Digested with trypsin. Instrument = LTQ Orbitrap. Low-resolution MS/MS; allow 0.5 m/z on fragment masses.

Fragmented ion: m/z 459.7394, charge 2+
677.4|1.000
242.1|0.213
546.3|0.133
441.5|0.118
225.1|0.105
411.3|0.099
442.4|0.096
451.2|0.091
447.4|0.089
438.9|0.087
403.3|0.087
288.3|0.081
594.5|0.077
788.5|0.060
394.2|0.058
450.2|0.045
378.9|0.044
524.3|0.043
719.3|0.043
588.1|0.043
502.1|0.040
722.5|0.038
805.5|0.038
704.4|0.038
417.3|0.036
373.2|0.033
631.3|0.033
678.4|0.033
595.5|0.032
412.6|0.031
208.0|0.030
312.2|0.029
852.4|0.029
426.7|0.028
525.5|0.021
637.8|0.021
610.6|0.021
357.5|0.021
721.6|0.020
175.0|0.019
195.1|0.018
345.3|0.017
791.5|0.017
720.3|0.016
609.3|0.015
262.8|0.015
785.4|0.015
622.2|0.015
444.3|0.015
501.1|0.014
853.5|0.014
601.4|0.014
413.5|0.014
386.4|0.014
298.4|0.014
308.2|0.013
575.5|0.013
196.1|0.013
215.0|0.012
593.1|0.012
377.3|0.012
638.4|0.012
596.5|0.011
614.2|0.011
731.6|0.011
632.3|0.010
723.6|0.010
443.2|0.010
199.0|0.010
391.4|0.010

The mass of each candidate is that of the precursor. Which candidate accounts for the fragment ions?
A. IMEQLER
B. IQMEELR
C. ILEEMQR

Choice B (IQMEELR).

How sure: 99%
Assigned peaks: 225.1 [b2-NH3], 242.1 [b2], 288.3 [y2], 373.2 [b3], 403.3 [y6++], 417.3 [y3], 546.3 [y4], 631.3 [b5], 632.3 [b5 M+1], 677.4 [y5], 678.4 [y5 M+1], 805.5 [y6]